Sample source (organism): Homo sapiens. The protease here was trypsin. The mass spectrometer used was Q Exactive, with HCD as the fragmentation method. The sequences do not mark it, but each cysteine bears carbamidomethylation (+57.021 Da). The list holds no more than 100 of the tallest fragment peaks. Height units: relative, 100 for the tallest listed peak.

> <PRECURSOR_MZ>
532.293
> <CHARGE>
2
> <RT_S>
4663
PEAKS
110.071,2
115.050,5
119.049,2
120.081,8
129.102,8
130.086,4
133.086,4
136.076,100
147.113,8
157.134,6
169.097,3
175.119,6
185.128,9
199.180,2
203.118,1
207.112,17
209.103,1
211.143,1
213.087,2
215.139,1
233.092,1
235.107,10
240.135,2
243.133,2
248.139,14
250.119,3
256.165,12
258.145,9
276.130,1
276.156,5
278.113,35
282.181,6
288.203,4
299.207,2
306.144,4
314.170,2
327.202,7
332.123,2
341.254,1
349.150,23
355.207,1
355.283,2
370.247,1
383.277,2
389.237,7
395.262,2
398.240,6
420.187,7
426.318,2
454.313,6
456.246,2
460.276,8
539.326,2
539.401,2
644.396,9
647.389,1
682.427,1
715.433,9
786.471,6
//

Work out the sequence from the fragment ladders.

The precursor appears at m/z 532.293 with charge 2+; its neutral mass is 1062.571 Da.

The y series is read from the C-terminus and starts from water plus a proton (19.018):
y1 147.113: +128.095 = K
y2 276.156: +129.043 = E
y3 389.237: +113.081 = L/I
y4 460.276: +71.039 = A
y6 644.396: +184.120 = possibly A + L/I
y7 715.433: +71.037 = A
y8 786.471: +71.038 = A
From the final y ion to the whole peptide (MH+): 277.11 = possibly N + Y

b series, read from the N-terminus, starting from a proton (1.007):
b? 115.050: +114.043 = a mass that would fit N, or G + G
b? 278.113: +163.063 = Y
b? 349.150: +71.037 = A
b? 420.187: +71.037 = A

Partial sequence: (114.043 Da)YAA(184.120 Da)ALEK. Mass does not tell L from I, so L stands for either.

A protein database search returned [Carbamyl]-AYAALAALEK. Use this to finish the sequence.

[Carbamyl]-A weighs 114.043, for the gap of 114.043.
LA weighs 184.121, for the gap of 184.120.
The whole peptide comes to 1062.571 Da, against 1062.571 measured.

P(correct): 85%
Explained peaks: 115.050 = b1; 129.102 = y1-H2O; 130.086 = y1-NH3; 136.076 = imm. Y; 147.113 = y1; 157.134 = internal AL-CO; 185.128 = internal AL; 207.112 = internal YA-CO; 215.139 = internal LE-CO; 235.107 = internal YA; 243.133 = internal LE; 250.119 = a2; 256.165 = internal AAL; 258.145 = y2-H2O; 276.156 = y2; 278.113 = b2; 306.144 = internal YAA; 314.170 = internal ALE; 327.202 = internal AALA; 349.150 = b3; 389.237 = y3; 420.187 = b4; 460.276 = y4; 644.396 = y6; 715.433 = y7; 786.471 = y8